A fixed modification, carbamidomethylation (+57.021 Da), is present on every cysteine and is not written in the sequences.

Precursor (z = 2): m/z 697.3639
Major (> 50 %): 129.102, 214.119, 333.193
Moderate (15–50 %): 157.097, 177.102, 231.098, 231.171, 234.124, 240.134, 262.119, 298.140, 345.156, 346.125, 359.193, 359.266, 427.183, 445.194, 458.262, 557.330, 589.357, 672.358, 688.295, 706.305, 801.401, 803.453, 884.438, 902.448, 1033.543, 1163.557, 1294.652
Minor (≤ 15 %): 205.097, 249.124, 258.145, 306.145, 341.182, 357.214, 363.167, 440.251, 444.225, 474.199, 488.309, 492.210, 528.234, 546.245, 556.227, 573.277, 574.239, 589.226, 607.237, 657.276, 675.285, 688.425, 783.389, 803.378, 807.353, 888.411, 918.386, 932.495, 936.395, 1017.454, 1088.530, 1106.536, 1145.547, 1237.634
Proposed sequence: VGGFTEDVTEKVL [99%]
Monoisotopic mass: 1392.7137 Da | Protein match: Peptidyl-prolyl cis-trans isomerase E (cyn-13, Q9U2S6) | Position in protein: 15-27
Annotated peaks: 129.10 a2, 157.10 b2, 177.10 int(GF-CO), 205.10 int(GF), 214.12 b3, 231.10 int(TE), 231.17 y2, 240.13 int(EK-H2O), 249.12 int(FT), 258.15 int(EK), 262.12 int(GGF), 306.15 int(GFT), 341.18 int(TEK-H2O), 346.13 int(TED), 357.21 int(EKV), 359.19 int(TEK), 359.27 y3, 363.17 int(GGFT), 444.23 b5-H2O, 445.19 int(TEDV), 458.26 int(VTEK), 488.31 y4, 589.36 y5, 688.30 b7-H2O, 688.43 y6, 706.31 b7, 803.45 y7, 888.41 b9-H2O, 932.50 y8, 1017.45 b10-H2O, 1033.54 y9, 1145.55 b11-H2O, 1163.56 b11, 1237.63 y11, 1294.65 y12

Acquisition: The biological material was derived from Caenorhabditis elegans. Conditions of this sample: strain: syp-4::ha(ie29); gfp::cosa-1(meIs8); genotype: HA-tagged SYP-4, GFP-tagged COSA-1; material: meiotic nuclei from germline; time: young adult (48 hours after L1); medium: peptone-enriched nematode growth medium with E. coli OP50; treatment: bait: anti-HA antibody (SYP-4::HA); extract: anti-HA immunoprecipitation, in-gel digestion. The proteins had been digested by chymotrypsin.